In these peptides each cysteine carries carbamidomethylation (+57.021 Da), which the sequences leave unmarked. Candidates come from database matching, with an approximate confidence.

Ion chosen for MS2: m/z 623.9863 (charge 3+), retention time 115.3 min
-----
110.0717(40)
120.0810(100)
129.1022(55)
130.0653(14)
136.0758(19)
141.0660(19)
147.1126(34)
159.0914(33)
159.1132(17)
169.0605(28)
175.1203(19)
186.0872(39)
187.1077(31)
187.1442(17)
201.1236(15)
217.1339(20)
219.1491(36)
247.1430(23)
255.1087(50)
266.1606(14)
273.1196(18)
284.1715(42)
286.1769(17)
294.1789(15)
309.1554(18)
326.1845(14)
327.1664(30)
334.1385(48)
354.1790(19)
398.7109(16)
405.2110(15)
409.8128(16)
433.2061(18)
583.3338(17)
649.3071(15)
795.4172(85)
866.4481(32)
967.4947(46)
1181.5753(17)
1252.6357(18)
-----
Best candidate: ANSVVFADVTAPDWLHK
Estimated confidence: 0.99
Lower-ranked matches: none close
Chemical formula: C86H128N22O25 | Precursor error: -2.7 ppm | Share of listed intensity explained: 80% | Bond coverage: 10 of 16 | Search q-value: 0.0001 | Precursor neutral mass: 1868.937 Da | Residues whose order the peaks leave open: A1-N2, V4-F6, D8-V9, P12-D13, W14-L15
Identified fragments:
- imm. H, 110.0717
- imm. F, 120.0810
- y1-H2O, 129.1022
- y1, 147.1126
- imm. W, 159.0914
- internal SV-CO, 159.1132
- b2-NH3, 169.0605
- b2, 186.0872
- internal SV, 187.1077
- internal VT, 201.1236
- internal VF-CO, 219.1491
- internal VF, 247.1430
- b3-H2O, 255.1087
- y2-H2O, 266.1606
- b3, 273.1196
- y2, 284.1715
- internal SVV, 286.1769
- internal FAD, 334.1385
- b4-H2O, 354.1790
- internal VFAD, 433.2061
- y4, 583.3338
- internal PDWLH, 649.3071
- y6, 795.4172
- y7, 866.4481
- y8, 967.4947
- y10, 1181.5753
- y11, 1252.6357

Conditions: Organism of origin: Dreissena rostriformis bugensis. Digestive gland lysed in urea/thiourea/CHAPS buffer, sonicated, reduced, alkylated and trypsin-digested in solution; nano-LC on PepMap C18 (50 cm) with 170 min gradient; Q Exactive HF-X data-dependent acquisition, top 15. The sample: material: digestive gland. Digestion protease: trypsin. Acquisition was done on Q Exactive HF-X.